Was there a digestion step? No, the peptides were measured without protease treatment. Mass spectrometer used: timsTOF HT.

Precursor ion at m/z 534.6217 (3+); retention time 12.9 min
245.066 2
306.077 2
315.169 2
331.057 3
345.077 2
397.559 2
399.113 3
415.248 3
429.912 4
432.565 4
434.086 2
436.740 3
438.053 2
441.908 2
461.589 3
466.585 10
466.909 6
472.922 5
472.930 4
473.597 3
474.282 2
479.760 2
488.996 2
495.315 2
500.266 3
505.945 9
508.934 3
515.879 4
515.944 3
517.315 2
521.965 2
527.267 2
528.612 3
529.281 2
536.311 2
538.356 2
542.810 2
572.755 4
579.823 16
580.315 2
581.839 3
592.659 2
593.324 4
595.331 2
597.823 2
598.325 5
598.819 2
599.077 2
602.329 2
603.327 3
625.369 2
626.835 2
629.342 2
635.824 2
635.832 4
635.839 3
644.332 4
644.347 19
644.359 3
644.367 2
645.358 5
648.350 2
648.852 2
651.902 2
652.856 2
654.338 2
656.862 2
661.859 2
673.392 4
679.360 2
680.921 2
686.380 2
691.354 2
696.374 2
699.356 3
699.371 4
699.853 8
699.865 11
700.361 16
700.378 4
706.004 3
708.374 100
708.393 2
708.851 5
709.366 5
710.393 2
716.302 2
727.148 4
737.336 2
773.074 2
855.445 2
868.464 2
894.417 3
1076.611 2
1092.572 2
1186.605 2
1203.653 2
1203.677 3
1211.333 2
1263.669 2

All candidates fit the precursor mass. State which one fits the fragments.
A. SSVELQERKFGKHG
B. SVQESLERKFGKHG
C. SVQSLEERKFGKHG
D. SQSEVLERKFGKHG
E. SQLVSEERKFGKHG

The answer is B. Matched b and y ions per candidate: 4 for A, 9 for B, 7 for C, 5 for D and 4 for E.

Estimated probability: 99%
Peak identities: b3 (315.17) | y7++ (415.25) | y8++ (479.76) | p-H2O+++ (528.61) | b9++ (529.28) | y9++ (536.31) | y10++ (579.82) | y11-NH3++ (635.83) | b6 (644.33) | y11++ (644.35) | b12-H2O++ (686.38) | y12-H2O++ (699.37) | y12-NH3++ (699.87) | y12-NH3++ M+1 (700.36) | y12++ (708.37) | b10-H2O (1186.61)